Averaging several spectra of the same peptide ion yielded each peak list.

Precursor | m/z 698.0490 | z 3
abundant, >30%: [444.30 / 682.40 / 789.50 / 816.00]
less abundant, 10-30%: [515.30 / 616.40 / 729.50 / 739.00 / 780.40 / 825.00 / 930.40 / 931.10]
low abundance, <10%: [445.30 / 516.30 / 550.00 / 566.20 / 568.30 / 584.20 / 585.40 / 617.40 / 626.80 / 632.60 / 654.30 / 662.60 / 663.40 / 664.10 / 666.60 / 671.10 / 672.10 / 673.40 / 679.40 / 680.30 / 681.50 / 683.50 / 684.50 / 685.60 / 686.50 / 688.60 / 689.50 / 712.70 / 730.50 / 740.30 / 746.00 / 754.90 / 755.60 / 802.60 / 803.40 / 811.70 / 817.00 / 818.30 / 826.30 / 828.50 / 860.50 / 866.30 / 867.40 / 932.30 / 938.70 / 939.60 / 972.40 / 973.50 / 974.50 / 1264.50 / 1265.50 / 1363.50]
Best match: TLGAQLPQYYEVLTAPISK, probability 99%
Modifications: none
Molecular formula: C97H154N22O29
Protein: Pyridine nucleotide-disulfide oxidoreductase domain-containing protein 2 (Pyroxd2, Q68FT3)
Location: 211-229
Residues the ladder does not order: T1-L6, Q8-Y10, P16-S18
Fragment ions:
* 816.00 = b15-H2O 2+
* 444.30 = y4
* 789.50 = b14 2+
* 682.40 = b12 2+
* 616.40 = y6
* 739.00 = b13 2+
* 515.30 = y5
* 825.00 = b15 2+
* 930.40 = b17 2+ or y17-H2O 2+
* 780.40 = b14-H2O 2+
* 729.50 = y7
* 746.00 = y13-H2O 2+
* 681.50 = b7
* 445.30 = y4 isotope
* 973.50 = b18 2+
* 617.40 = y6 isotope
* 754.90 = y13 2+
* 516.30 = y5 isotope
* 730.50 = y7 isotope
* 828.50 = y8
* 568.30 = b10 2+

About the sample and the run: The sample is from Rattus norvegicus. Fragmentation: CID. Low-resolution MS/MS; allow 0.5 m/z on fragment masses.